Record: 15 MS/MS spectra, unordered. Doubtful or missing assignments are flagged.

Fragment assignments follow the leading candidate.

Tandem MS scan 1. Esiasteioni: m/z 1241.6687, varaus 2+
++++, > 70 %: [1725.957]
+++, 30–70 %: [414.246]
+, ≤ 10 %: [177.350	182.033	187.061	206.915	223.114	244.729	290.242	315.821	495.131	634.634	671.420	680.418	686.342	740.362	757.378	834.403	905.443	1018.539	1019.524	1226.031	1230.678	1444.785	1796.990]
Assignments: {"414.246": "y4", "834.403": "y8", "905.443": "y9 +A", "1018.539": "y10 +L", "1230.678": "y12 +LV", "1444.785": "y14 +DV", "1725.957": "y17 +PAI", "1796.990": "y18 +A", "686.342": "b7", "757.378": "b8 +A", "740.362": "b8-NH3"}
Proposed sequence: IATASNQAPAIDVLVLAFSADPAAR
Certainty: 0.90
Mass error: +0.0 ppm
Share of listed intensity explained: 87%
Protein's organism: Nitrososphaera viennensis
Neutral mass: 2481.323 Da

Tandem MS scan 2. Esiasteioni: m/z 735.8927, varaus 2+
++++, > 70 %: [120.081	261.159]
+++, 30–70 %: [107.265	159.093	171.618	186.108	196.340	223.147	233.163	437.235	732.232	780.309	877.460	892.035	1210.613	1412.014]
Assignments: {"877.460": "y9", "1210.613": "y12 +SFV", "261.159": "b2 +FL", "233.163": "a2", "120.081": "F immonium"}
Proposed sequence: FLSFVAALMSTGAR
Certainty: 0.60
Neutral mass: 1469.771 Da

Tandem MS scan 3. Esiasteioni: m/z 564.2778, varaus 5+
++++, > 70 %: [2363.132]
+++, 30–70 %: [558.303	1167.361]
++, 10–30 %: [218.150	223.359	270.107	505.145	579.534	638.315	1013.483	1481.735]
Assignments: {"218.150": "y2 +AK", "558.303": "y9 2+", "270.107": "b3 +DGP"}
Proposed sequence: DGPAIHMAHLEGDSDRREIEEQLAK
Certainty: 0.60
Neutral mass: 2816.353 Da

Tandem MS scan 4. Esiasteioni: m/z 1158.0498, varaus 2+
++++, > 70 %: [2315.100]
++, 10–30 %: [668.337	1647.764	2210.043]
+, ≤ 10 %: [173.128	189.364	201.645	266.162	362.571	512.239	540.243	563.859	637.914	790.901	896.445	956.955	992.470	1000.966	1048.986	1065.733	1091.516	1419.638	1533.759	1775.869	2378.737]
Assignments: {"1419.638": "y13", "1647.764": "y15 +DI", "1775.869": "y16 +K", "956.955": "y17 2+ +H", "540.243": "b5", "668.337": "b6 +K", "896.445": "b8 +DI", "1048.986": "b19 2+", "2210.043": "b20 +I", "173.128": "a2", "2315.100": "p", "266.162": "internal HK"}
Proposed sequence: SIDSHKDIEEAAREMQAANIS
Certainty: 0.90
Mass error: -0.4 ppm
Share of listed intensity explained: 83%
Protein's organism: Nitrososphaera viennensis
Neutral mass: 2314.085 Da

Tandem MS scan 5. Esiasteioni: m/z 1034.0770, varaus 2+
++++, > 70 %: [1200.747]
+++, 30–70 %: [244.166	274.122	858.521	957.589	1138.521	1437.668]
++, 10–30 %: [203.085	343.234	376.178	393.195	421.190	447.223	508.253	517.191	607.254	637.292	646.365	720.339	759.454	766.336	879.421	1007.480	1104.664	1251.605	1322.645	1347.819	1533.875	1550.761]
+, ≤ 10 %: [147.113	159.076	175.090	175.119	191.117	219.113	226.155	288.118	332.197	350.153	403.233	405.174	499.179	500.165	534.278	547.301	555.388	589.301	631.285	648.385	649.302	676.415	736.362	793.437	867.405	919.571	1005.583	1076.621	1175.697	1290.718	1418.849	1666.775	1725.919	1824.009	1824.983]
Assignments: {"147.113": "y1 +K", "244.166": "y2 +P", "343.234": "y3 +V", "555.388": "y5 +LV", "919.571": "y9", "1200.747": "y12 +PLA", "1347.819": "y13 +F", "1418.849": "y14 +A", "1533.875": "y15 +D", "203.085": "b2 +AM", "274.122": "b3 +A", "421.190": "b4 +F", "534.278": "b5 +L", "649.302": "b6 +D", "720.339": "b7 +A", "867.405": "b8 +F", "226.155": "y2-H2O", "631.285": "b6-H2O", "175.090": "a2", "393.195": "a4", "332.197": "internal AFL", "350.153": "internal MAF", "447.223": "internal AFLD", "547.301": "internal PLAAGH"}
Proposed sequence: AMAFLDAFPLAAGHVLVVPK
Certainty: 0.99
Mass error: +0.4 ppm
Share of listed intensity explained: 42%
Protein's organism: Nitrososphaera viennensis
Neutral mass: 2066.139 Da

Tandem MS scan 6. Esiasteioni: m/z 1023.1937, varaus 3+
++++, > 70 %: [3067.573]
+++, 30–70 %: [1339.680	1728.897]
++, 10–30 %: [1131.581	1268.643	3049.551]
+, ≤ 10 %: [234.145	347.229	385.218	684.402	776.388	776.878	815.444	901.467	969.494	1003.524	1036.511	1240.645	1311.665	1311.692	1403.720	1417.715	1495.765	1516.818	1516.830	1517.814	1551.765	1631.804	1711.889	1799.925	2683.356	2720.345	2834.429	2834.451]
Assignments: {"234.145": "y2 +SK", "347.229": "y3 +I", "1403.720": "y12", "1516.818": "y13 +I", "1728.897": "y15 +PD", "1799.925": "y16 +A", "2683.356": "y24", "385.218": "b3 +RID", "684.402": "b6 +TVV", "815.444": "b7 +M", "1003.524": "b9 +ST", "1131.581": "b10 +Q", "1268.643": "b11 +H", "1339.680": "b12 +A", "1551.765": "b14 +PD", "776.388": "b14 2+", "2834.429": "b25", "1417.715": "b25 2+", "1240.645": "a11", "1311.692": "a12", "3067.573": "p", "1517.814": "y13 isotope"}
Proposed sequence: RIDTVVMSTQHAPDIGMNQLREEVISK
Certainty: 0.90
Mass error: +0.1 ppm
Share of listed intensity explained: 88%
Protein's organism: Nitrososphaera viennensis
Neutral mass: 3066.559 Da

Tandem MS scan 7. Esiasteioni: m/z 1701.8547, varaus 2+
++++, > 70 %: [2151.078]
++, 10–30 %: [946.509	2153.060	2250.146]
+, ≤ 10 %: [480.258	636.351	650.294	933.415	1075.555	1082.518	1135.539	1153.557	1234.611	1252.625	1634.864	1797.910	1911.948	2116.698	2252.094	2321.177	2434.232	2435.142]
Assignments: {"480.258": "y4", "636.351": "y6 +GV", "946.509": "y9 +PNV", "1075.555": "y10 +E", "1634.864": "y15", "1797.910": "y16 +Y", "1911.948": "y17 +N", "2151.078": "y20 +PAA", "2250.146": "y21 +V", "2321.177": "y22 +A", "2434.232": "y23 +L", "1082.518": "b10", "1153.557": "b11 +A", "1252.625": "b12 +V", "650.294": "b6-H2O", "1135.539": "b11-H2O", "1234.611": "b12-H2O"}
Proposed sequence: STFFNAATELAVPAANYPFTTIEPNVGVAYAR
Certainty: 0.90
Mass error: +0.5 ppm
Share of listed intensity explained: 91%
Protein's organism: Nitrososphaera viennensis
Neutral mass: 3401.695 Da

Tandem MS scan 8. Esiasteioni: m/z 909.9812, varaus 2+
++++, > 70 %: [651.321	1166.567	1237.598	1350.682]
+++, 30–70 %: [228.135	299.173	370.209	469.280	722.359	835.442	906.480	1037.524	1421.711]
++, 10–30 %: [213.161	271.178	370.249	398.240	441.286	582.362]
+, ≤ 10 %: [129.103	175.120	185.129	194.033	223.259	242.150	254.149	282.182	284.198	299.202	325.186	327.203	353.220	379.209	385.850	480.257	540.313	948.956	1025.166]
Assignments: {"175.120": "y1 +R", "379.209": "y3 +GF", "480.257": "y4 +T", "651.321": "y6 +GN", "722.359": "y7 +A", "835.442": "y8 +I", "906.480": "y9 +A", "1037.524": "y10 +M", "1166.567": "y11 +E", "1237.598": "y12 +A", "1350.682": "y13 +L", "1421.711": "y14 +A", "228.135": "b3 +GGL", "299.173": "b4 +A", "398.240": "b5 +V", "469.280": "b6 +A", "582.362": "b7 +L", "271.178": "a4", "185.129": "internal LA", "242.150": "internal GLA", "284.198": "internal LAV"}
Proposed sequence: GGLAVALAEMAIAGNTGFR
Certainty: 0.99
Mass error: +1.1 ppm
Share of listed intensity explained: 85%
Protein's organism: Nitrososphaera viennensis
Neutral mass: 1817.948 Da

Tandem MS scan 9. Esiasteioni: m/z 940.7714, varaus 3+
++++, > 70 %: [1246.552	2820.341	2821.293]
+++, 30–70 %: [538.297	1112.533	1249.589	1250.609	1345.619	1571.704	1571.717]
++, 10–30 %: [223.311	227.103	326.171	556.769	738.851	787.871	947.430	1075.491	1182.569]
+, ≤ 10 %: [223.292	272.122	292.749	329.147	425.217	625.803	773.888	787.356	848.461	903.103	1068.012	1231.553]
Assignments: {"425.217": "y3 +YSR", "538.297": "y4 +L", "947.430": "y7 +MYD", "1075.491": "y8 +Q", "1246.552": "y10 +GN", "1345.619": "y11 +V", "1571.717": "y13 +PE", "272.122": "b3 +DGV", "329.147": "b4 +G", "1112.533": "b11", "556.769": "b11 2+", "1249.589": "b12 +H", "227.103": "internal PE", "326.171": "internal PEV"}
Proposed sequence: DGVGEGKTRPDHPEVGNQMYDLYSR
Certainty: 0.90
Mass error: -0.3 ppm
Share of listed intensity explained: 55%
Protein's organism: Nitrososphaera viennensis
Neutral mass: 2819.292 Da

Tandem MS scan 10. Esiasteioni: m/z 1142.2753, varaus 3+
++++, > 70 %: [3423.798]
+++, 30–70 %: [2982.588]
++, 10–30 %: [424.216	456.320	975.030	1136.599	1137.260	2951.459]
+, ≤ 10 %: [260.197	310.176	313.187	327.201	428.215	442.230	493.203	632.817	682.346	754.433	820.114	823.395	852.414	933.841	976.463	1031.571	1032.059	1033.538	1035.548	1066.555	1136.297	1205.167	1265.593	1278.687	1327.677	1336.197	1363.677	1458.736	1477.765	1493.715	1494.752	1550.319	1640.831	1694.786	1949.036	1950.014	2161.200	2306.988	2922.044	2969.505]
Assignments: {"260.197": "y2 +LK", "456.320": "y4 +PV", "754.433": "y7 +PSN", "1949.036": "y20", "975.030": "y20 2+", "1031.571": "y21 2+ +L", "2161.200": "y22 +V", "1205.167": "y24 2+ +TF", "1278.687": "y25 2+ +F", "1033.538": "y30 3+", "327.201": "b3 +QVV", "442.230": "b4 +D", "632.817": "b11 2+", "1363.677": "b12 +V", "682.346": "b12 2+", "1035.548": "b20 2+", "1336.197": "b26 2+", "2969.505": "b29 +PSN", "310.176": "b3-NH3", "424.216": "b4-H2O", "852.414": "b8-NH3", "1458.736": "b13-H2O", "1327.677": "b26-NH3 2+", "2951.459": "b29-H2O", "1136.599": "p-NH3 3+", "313.187": "internal PSK", "428.215": "internal DPSK"}
Proposed sequence: QVVDPSKDFTFVLPIGASAPRADATSPSNPVLK
Certainty: 0.90
Mass error: +0.1 ppm
Share of listed intensity explained: 43%
Protein's organism: Nitrososphaera viennensis
Neutral mass: 3423.804 Da

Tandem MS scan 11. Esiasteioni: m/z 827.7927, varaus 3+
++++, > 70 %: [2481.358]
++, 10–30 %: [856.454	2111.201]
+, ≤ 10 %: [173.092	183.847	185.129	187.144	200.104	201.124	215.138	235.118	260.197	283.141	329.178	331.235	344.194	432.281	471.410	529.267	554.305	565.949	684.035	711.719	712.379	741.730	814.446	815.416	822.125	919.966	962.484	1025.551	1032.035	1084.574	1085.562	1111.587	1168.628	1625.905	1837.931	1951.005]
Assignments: {"260.197": "y2 +IK", "331.235": "y3 +A", "432.281": "y4 +T", "1625.905": "y14", "529.267": "b5", "856.454": "b8 +LVD", "1084.574": "b10 +ID", "815.416": "b14 2+", "1837.931": "b16 +HA", "1951.005": "b17 +I", "1025.551": "b18 2+ +V", "1111.587": "b20 2+ +TA", "822.125": "p-NH3 3+", "2481.358": "p"}
Proposed sequence: GVTDRLVDIDRNQFHAIVTAIK
Certainty: 0.90
Mass error: +2.5 ppm
Share of listed intensity explained: 72%
Protein's organism: Nitrososphaera viennensis
Neutral mass: 2480.356 Da

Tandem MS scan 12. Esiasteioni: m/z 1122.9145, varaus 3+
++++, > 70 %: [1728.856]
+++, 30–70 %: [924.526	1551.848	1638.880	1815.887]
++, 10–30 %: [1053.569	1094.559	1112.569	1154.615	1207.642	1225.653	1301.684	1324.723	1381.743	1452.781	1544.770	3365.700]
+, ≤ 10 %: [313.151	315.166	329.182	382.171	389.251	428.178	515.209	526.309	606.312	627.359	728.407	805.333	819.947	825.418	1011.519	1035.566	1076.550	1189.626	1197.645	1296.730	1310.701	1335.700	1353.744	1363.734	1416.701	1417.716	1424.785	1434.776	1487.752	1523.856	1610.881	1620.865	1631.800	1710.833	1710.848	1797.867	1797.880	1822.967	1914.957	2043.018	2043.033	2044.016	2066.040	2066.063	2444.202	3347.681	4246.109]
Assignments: {"389.251": "y3 +TIR", "526.309": "y4 +H", "627.359": "y5 +T", "728.407": "y6 +T", "924.526": "y8 +PV", "1053.569": "y9 +E", "1154.615": "y10 +T", "1301.684": "y11 +F", "1416.701": "y12 +D", "1487.752": "y13 +A", "1544.770": "y14 +G", "1631.800": "y15 +S", "1728.856": "y16 +P", "1815.887": "y17 +S", "1914.957": "y18 +V", "2043.018": "y20 +GA", "1335.700": "y27 2+", "329.182": "b4", "825.418": "b9", "1011.519": "b11 +SV", "1112.569": "b12 +T", "1225.653": "b13 +L", "1324.723": "b14 +V", "1381.743": "b15 +G", "1452.781": "b16 +A", "1551.848": "b17 +V", "1638.880": "b18 +S", "819.947": "b18 2+", "1822.967": "b20 +PS", "2066.040": "b23 +GAD", "1035.566": "y9-H2O", "1710.848": "y16-H2O", "1797.880": "y17-H2O", "1094.559": "b12-H2O", "1207.642": "b13-H2O", "1363.734": "b15-H2O", "1434.776": "b16-H2O", "1620.865": "b18-H2O", "1296.730": "a14", "1353.744": "a15", "1424.785": "a16", "1523.856": "a17", "1610.881": "a18", "313.151": "internal PSGA", "315.166": "internal AGSV", "428.178": "internal PSGAD", "2044.016": "y20 isotope"}
Proposed sequence: ALGSPDRAGSVTLVGAVSPSGADFTEPVTTHTIR
Certainty: 0.99
Mass error: +0.0 ppm
Share of listed intensity explained: 90%
Protein's organism: Nitrososphaera viennensis
Neutral mass: 3365.722 Da

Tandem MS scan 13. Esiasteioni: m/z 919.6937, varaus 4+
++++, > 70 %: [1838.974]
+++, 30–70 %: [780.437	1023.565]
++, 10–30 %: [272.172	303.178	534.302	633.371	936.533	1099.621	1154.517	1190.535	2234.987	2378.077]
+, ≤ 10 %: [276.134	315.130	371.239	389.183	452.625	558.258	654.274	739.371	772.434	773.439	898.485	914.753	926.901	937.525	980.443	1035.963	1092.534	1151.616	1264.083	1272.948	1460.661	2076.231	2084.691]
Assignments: {"272.172": "y2 +PR", "371.239": "y3 +V", "534.302": "y4 +Y", "633.371": "y5 +V", "780.437": "y6 +F", "936.533": "y8 +GV", "1023.565": "y9 +S", "1151.616": "y10 +Q", "654.274": "b6", "2378.077": "b22", "276.134": "internal FQ", "315.130": "internal EAN"}
Proposed sequence: AHMEANPLDHGEDRFMALEAAAFQSGVFVYVPR
Certainty: 0.90
Mass error: +1.6 ppm
Share of listed intensity explained: 47%
Protein's organism: Nitrososphaera viennensis
Neutral mass: 3674.746 Da

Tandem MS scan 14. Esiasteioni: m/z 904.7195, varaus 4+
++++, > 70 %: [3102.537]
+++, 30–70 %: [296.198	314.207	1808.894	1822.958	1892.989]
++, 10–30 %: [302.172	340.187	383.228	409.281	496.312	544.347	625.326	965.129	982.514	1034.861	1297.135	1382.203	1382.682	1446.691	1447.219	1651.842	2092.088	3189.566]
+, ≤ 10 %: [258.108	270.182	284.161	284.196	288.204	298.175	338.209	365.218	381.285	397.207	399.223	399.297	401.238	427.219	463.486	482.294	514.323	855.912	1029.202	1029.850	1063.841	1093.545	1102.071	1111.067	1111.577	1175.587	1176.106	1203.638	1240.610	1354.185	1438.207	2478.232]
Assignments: {"544.347": "y5", "1203.638": "y10", "1651.842": "y14", "1892.989": "y17 +AGL", "982.514": "y18 2+ +A", "2092.088": "y19 +Q", "1111.067": "y20 2+ +E", "2478.232": "y22 +EQ", "1297.135": "y23 2+ +D", "1382.203": "y25 2+ +GL", "1446.691": "y26 2+ +E", "3102.537": "y28 +PI", "1034.861": "y28 3+", "3189.566": "y29 +S", "314.207": "b3 +VLT", "514.323": "b5 +LS", "1102.071": "y20-H2O 2+", "1438.207": "y26-NH3 2+", "296.198": "b3-H2O", "409.281": "b4-H2O", "496.312": "b5-H2O", "258.108": "internal EQ", "284.161": "internal TLS-H2O", "298.175": "internal LSP", "302.172": "internal TLS", "340.187": "internal PIE", "397.207": "internal PIEG", "399.223": "internal TLSP", "427.219": "internal SPIE", "1111.577": "y20 2+ isotope"}
Proposed sequence: VLTLSPIEGLDEQEQAAGLGYLDKMREDVANLK
Certainty: 0.90
Mass error: -0.4 ppm
Share of listed intensity explained: 69%
Protein's organism: Nitrososphaera viennensis
Neutral mass: 3614.849 Da

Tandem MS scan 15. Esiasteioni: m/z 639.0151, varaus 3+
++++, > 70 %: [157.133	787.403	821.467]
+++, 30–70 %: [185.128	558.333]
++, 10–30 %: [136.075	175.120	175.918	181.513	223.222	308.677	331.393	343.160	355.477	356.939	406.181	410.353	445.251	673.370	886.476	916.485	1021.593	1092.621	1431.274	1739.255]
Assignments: {"175.120": "y1 +R", "445.251": "y4 +AAQ", "558.333": "y5 +L", "673.370": "y6 +D", "787.403": "y7 +N", "886.476": "y8 +V", "916.485": "b8", "343.160": "internal NDL"}
Proposed sequence: LDKALVEM(+15.99)IVNDLAAQR
Certainty: 0.90
Mass error: -0.5 ppm
Share of listed intensity explained: 34%
Protein's organism: Nitrososphaera viennensis
Neutral mass: 1914.023 Da

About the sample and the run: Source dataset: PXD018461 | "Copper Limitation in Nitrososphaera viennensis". Sample species: Nitrososphaera viennensis EN76. Cleavage enzyme: trypsin. MS/MS acquired on Q Exactive Plus. Fragments with a clear isotope pattern were recalculated as singly charged ions.